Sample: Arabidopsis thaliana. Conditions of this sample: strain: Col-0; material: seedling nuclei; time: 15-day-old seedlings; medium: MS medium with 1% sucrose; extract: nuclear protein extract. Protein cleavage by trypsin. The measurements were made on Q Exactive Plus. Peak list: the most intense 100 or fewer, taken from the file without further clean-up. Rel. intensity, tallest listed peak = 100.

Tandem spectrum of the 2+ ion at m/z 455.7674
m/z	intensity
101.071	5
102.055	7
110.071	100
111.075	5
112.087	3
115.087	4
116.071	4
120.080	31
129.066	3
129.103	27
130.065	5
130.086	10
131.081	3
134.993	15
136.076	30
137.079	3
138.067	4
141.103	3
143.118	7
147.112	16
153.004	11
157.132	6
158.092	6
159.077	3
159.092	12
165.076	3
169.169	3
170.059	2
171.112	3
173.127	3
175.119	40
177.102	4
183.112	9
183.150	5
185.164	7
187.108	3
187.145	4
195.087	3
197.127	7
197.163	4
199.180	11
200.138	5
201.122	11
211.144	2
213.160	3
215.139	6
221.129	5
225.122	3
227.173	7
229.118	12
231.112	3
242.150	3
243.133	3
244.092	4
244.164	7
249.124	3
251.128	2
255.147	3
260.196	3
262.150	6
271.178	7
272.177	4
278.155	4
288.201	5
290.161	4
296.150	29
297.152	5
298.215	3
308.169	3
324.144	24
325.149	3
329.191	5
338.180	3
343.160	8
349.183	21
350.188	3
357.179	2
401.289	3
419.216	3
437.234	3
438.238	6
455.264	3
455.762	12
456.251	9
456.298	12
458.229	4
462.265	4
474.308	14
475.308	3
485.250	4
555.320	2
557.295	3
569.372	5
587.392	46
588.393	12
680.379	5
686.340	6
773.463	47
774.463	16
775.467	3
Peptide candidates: {"HWISVLR": "99%"}
Formula: C43H67N13O9 | Explained intensity: 49% | Cleavages seen: 5 of 6 | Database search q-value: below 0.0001 | Precursor neutral mass: 909.520 Da | Residues whose order the peaks leave open: S4-V5
Peak annotations:
m/z 175.119: y1
m/z 288.201: y2
m/z 474.308: y4
m/z 587.392: y5
m/z 773.463: y6
m/z 324.144: b2
m/z 437.234: b3
m/z 158.092: y1-NH3
m/z 271.178: y2-NH3
m/z 569.372: y5-H2O
m/z 419.216: b3-H2O
m/z 296.150: a2
m/z 173.127: internal IS-CO
m/z 183.112: internal IS-H2O
m/z 185.164: internal VL-CO
m/z 187.108: internal SV
m/z 201.122: internal IS
m/z 213.160: internal VL
m/z 110.071: immonium H
m/z 112.087: immonium R-NH3
m/z 159.092: immonium W
m/z 111.075: immonium H M+1
m/z 297.152: a2 M+1
m/z 325.149: b2 M+1
m/z 475.308: y4 M+1
m/z 588.393: y5 M+1
m/z 774.463: y6 M+1
m/z 775.467: y6 M+2